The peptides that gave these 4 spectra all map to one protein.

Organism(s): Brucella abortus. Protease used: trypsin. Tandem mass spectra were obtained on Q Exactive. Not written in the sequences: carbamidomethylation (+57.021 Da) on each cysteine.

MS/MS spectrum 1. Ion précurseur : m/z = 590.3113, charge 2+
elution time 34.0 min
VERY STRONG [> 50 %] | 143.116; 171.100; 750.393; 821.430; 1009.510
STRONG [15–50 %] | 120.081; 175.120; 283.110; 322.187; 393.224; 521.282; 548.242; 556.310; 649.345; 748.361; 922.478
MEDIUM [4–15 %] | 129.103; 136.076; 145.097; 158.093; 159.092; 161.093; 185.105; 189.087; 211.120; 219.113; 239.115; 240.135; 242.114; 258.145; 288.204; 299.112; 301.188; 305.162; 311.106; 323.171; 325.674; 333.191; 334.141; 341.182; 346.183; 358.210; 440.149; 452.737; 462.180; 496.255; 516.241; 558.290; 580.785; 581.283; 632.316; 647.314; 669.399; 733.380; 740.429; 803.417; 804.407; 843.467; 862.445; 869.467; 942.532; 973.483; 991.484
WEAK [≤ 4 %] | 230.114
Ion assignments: 750.39: y6; 821.43: y7; 1009.51: y9; 922.48: y8; 649.35: y5; 175.12: y1; 521.28: y4; 393.22: y3; 322.19: y2; 120.08: imm(F); 341.18: b4-H2O; 219.11: int. AF; 632.32: y5-NH3; 452.74: y8-H2O²⁺; 240.14: b3-H2O; 258.15: b3; 158.09: y1-NH3; 803.42: y7-H2O; 496.26: y9-H2O²⁺; 189.09: int. ST; 161.09: int. ST-CO; 804.41: y7-NH3; 305.16: y2-NH3; 230.11: int. TQ
Likeliest peptide: GLSTATQQAFR
Probability: 99%
Likely interfering peptide: M[Oxidation]YEALPTGPGK [z=2] - 301.19: y3; 311.11: b2; 358.21: y4; 440.15: b3; 556.31: y6; 669.40: y7; 740.43: y8

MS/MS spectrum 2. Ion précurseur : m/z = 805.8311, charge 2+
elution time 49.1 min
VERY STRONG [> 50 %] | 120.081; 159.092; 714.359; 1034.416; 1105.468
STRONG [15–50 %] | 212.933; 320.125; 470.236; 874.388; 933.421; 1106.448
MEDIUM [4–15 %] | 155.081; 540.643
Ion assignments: 120.08: imm(F); 159.09: imm(W); 714.36: y6; 1034.42: y8; 470.24: y4; 320.13: b3; 874.39: y7
Likeliest peptide: GDFWACCPFHGEK
Probability: 99%

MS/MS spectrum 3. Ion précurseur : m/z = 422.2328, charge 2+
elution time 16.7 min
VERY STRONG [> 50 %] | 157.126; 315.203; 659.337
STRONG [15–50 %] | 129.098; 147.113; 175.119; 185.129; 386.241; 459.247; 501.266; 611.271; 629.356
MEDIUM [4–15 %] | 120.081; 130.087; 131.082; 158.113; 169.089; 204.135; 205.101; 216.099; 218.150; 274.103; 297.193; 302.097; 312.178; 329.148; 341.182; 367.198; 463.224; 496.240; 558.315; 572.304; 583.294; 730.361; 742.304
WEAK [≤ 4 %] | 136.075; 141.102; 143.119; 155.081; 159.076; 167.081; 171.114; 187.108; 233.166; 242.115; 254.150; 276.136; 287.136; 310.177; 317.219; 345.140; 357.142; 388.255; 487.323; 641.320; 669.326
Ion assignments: 659.34: y7; 315.20: y3; 386.24: y4; 185.13: b2; 147.11: y1; 501.27: y5; 572.30: y6; 130.09: y1-NH3; 274.10: int. SAD; 297.19: y3-H2O; 218.15: y2; 345.14: int. SADA; 254.15: b3-H2O; 641.32: y7-H2O
Likeliest peptide: ALSADAPAK
Probability: 99%

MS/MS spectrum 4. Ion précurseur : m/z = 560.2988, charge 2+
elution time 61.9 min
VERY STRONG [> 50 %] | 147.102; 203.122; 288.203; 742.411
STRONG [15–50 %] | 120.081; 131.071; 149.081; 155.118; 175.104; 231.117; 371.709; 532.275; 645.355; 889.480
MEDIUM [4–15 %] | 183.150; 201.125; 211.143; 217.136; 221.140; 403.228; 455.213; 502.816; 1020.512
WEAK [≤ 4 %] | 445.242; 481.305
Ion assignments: 742.41: y6; 288.20: y2; 203.12: a2; 889.48: y7; 231.12: b2; 120.08: imm(F); 371.71: y6²⁺; 645.36: y5; 532.28: y4; 183.15: int. PI-CO; 1020.51: y8; 455.21: int. PIED; 403.23: y3; 211.14: int. PI; 445.24: y7²⁺
Likeliest peptide: VMFPIEDLR
Probability: 99%

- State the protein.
  DNA primase (dnaG, Q57C31).

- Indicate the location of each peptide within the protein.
  GDFWACCPFHGEK (37-49), GLSTATQQAFR (148-158), VMFPIEDLR (206-214), ALSADAPAK (224-232).

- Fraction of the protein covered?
  6% (42 of 655 residues).